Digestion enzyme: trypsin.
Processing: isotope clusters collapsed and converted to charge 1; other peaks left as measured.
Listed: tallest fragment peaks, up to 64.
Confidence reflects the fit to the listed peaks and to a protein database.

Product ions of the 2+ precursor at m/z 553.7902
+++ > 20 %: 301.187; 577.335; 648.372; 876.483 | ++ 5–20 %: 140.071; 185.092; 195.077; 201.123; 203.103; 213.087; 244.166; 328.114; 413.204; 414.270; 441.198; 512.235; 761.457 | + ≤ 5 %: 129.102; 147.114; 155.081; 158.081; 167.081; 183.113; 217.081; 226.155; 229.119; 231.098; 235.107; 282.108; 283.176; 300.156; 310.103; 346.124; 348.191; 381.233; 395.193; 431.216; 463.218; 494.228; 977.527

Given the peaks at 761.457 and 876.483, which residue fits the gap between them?
Observed difference: 115.026. Matching residue: aspartate (D). Residue mass: 115.027.

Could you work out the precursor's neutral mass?
A neutral mass of 1105.566 Da follows from (m/z − 1.00728) × 2.

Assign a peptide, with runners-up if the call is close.
ETDIAYIGPK 0.99

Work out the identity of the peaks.
y1 147.114, y2 244.166, y3 301.187, y4 414.270, y5 577.335, y6 648.372, y7 761.457, y7^2 381.233, y8 876.483, y9 977.527, b2 231.098, b3 346.124, y1-18 129.102, y2-18 226.155, y3-18 283.176, b2-18 213.087, b3-18 328.114, b4-18 441.198, b5-18 512.235, a2 203.103, int GP 155.081, int DI-28 201.123, int TD 217.081, int DI 229.119, int AY 235.107, int DIA 300.156, int IAY 348.191, int DIAY 463.218

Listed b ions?
b2 and b3.